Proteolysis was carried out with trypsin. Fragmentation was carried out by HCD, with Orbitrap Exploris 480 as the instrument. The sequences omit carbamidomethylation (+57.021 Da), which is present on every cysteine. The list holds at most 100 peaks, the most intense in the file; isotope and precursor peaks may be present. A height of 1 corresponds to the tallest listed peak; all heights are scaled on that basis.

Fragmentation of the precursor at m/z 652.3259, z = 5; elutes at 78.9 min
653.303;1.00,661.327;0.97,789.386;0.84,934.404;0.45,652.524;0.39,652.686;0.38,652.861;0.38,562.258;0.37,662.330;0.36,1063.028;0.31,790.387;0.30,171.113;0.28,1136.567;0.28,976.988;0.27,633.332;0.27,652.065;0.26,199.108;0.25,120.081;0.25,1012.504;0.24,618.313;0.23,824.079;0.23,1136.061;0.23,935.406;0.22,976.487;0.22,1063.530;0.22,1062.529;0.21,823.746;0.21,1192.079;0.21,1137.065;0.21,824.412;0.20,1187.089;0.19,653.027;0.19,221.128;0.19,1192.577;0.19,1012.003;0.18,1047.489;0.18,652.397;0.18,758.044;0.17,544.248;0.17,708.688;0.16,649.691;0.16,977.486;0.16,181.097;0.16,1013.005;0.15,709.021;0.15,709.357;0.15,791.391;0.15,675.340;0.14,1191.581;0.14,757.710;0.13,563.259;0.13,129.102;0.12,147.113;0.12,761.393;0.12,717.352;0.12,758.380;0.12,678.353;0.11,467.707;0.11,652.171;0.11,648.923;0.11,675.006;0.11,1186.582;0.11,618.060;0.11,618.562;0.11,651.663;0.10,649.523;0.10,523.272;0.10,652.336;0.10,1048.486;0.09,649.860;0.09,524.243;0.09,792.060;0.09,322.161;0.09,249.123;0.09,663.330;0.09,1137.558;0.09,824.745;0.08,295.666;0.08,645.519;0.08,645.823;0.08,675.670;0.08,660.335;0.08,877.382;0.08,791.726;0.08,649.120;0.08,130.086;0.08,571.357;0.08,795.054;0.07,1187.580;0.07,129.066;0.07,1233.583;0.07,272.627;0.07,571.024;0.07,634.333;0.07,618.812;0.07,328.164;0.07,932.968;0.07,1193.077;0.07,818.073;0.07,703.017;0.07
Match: [Carbamyl]-SSRTSVQPTFTASQYRALSVLGCGHTSSTK 90%
Calculated mass: 3256.5895 Da
Share of listed intensity explained: 69%
Bonds covered: 17 of 29
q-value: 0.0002
Residues the ladder does not order: S1-S5, Q14-L18, S19-V20, T26-T29
Explained peaks:
661.327  b6
789.386  b7
934.404  y9
562.258  b5
662.330  b6 13C
1063.028  y20++ 13C
790.387  b7 13C
171.113  internal LG
1136.567  y21++ 13C
976.988  y18++ 13C
633.332  a6
199.108  internal PT
120.081  imm(F)
1012.504  y19++ 13C
824.079  y23+++ 13C
1136.061  y21++
935.406  y9 13C
976.487  y18++
1063.530  y20++ 13C2
1062.529  y20++
823.746  y23+++
1137.065  y21++ 13C2
824.412  y23+++ 13C2
1187.089  y22++ 13C
221.128  internal TF-CO
1012.003  y19++
1047.489  y10
758.044  y21+++ 13C
544.248  b5-H2O
708.688  y20+++
977.486  y18++ 13C2
181.097  internal PT-H2O
1013.005  y19++ 13C2
709.021  y20+++ 13C
709.357  y20+++ 13C2
791.391  b7 13C2
675.340  y19+++ 13C
757.710  y21+++
563.259  b5 13C
129.102  y1-H2O
147.113  y1
761.393  a7
717.352  y7
758.380  y21+++ 13C2
467.707  y9++
648.923  prec-NH3^5
675.006  y19+++
1186.582  y22++
523.272  y5
1048.486  y10 13C
524.243  y10++
322.161  b6-H2O++
249.123  internal TF
663.330  b6 13C2
1137.558  y21++ 13C3
824.745  y23+++ 13C3
675.670  y19+++ 13C2
660.335  y6
877.382  y8
649.120  prec-NH3^5 13C
130.086  y1-NH3
1233.583  y12
272.627  b5-H2O++
634.333  a6 13C
932.968  y17++